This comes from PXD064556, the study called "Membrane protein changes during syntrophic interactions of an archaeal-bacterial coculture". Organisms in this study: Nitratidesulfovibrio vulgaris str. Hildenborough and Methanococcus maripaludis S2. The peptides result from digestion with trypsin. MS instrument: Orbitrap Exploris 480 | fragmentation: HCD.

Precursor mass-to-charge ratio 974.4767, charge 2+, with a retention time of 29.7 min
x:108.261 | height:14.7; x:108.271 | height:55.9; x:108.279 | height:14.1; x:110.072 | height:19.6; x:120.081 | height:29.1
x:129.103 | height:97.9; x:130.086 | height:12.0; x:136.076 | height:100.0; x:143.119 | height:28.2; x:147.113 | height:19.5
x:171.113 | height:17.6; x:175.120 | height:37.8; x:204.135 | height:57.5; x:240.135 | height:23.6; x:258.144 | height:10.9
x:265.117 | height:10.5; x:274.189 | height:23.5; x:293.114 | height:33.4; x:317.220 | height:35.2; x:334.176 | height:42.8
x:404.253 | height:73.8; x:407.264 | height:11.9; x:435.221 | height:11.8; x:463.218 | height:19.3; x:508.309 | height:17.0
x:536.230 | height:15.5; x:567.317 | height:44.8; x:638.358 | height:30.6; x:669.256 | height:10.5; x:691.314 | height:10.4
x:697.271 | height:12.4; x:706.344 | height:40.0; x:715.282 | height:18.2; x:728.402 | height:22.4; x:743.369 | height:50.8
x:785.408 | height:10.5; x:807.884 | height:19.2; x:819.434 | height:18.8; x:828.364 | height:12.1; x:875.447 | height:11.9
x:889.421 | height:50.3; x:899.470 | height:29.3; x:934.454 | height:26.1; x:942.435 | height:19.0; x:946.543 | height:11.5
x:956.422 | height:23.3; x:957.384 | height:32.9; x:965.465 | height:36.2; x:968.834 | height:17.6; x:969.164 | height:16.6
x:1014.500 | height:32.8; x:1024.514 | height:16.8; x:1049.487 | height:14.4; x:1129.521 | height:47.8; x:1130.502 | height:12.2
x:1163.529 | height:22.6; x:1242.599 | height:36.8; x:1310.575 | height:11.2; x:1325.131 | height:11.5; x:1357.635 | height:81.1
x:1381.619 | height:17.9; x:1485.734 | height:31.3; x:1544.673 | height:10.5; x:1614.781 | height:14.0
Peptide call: GIYEKDLDDNFAYSLGK
How sure: secure, 99%
Modifications: none
Calculated monoisotopic mass: 1946.9262 Da
Error: +6.5 ppm
Backbone bonds with an ion: 15 of 16
Organism: Methanococcus maripaludis
Precursor neutral mass: 1946.939 Da
Stretches of unproven order: G1-I2
Peaks accounted for:
x:108.261 | height:14.7 | ann:?; x:108.271 | height:55.9 | ann:?; x:108.279 | height:14.1 | ann:?; x:110.072 | height:19.6 | ann:?; x:120.081 | height:29.1 | ann:F immonium
x:129.103 | height:97.9 | ann:y1-H2O; x:130.086 | height:12.0 | ann:y1-NH3; x:136.076 | height:100.0 | ann:Y immonium; x:143.119 | height:28.2 | ann:a2; x:147.113 | height:19.5 | ann:y1
x:171.113 | height:17.6 | ann:b2; x:175.120 | height:37.8 | ann:?; x:204.135 | height:57.5 | ann:y2; x:240.135 | height:23.6 | ann:EK-H2O internal; x:258.144 | height:10.9 | ann:EK internal
x:265.117 | height:10.5 | ann:YE-CO internal; x:274.189 | height:23.5 | ann:?; x:293.114 | height:33.4 | ann:YE internal; x:317.220 | height:35.2 | ann:y3; x:334.176 | height:42.8 | ann:b3
x:404.253 | height:73.8 | ann:y4; x:407.264 | height:11.9 | ann:?; x:435.221 | height:11.8 | ann:?; x:463.218 | height:19.3 | ann:b4; x:508.309 | height:17.0 | ann:?
x:536.230 | height:15.5 | ann:?; x:567.317 | height:44.8 | ann:y5; x:638.358 | height:30.6 | ann:y6; x:669.256 | height:10.5 | ann:?; x:691.314 | height:10.4 | ann:b12^2
x:697.271 | height:12.4 | ann:?; x:706.344 | height:40.0 | ann:b6; x:715.282 | height:18.2 | ann:?; x:728.402 | height:22.4 | ann:?; x:743.369 | height:50.8 | ann:y13^2
x:785.408 | height:10.5 | ann:y7; x:807.884 | height:19.2 | ann:y14^2; x:819.434 | height:18.8 | ann:b7; x:828.364 | height:12.1 | ann:?; x:875.447 | height:11.9 | ann:?
x:889.421 | height:50.3 | ann:y15^2; x:899.470 | height:29.3 | ann:y8; x:934.454 | height:26.1 | ann:b8; x:942.435 | height:19.0 | ann:?; x:946.543 | height:11.5 | ann:?
x:956.422 | height:23.3 | ann:?; x:957.384 | height:32.9 | ann:?; x:965.465 | height:36.2 | ann:precursor-H2O^2; x:968.834 | height:17.6 | ann:?; x:969.164 | height:16.6 | ann:?
x:1014.500 | height:32.8 | ann:y9; x:1024.514 | height:16.8 | ann:?; x:1049.487 | height:14.4 | ann:b9; x:1129.521 | height:47.8 | ann:y10; x:1130.502 | height:12.2 | ann:?
x:1163.529 | height:22.6 | ann:b10; x:1242.599 | height:36.8 | ann:y11; x:1310.575 | height:11.2 | ann:b11; x:1325.131 | height:11.5 | ann:?; x:1357.635 | height:81.1 | ann:y12
x:1381.619 | height:17.9 | ann:b12; x:1485.734 | height:31.3 | ann:y13; x:1544.673 | height:10.5 | ann:b13; x:1614.781 | height:14.0 | ann:y14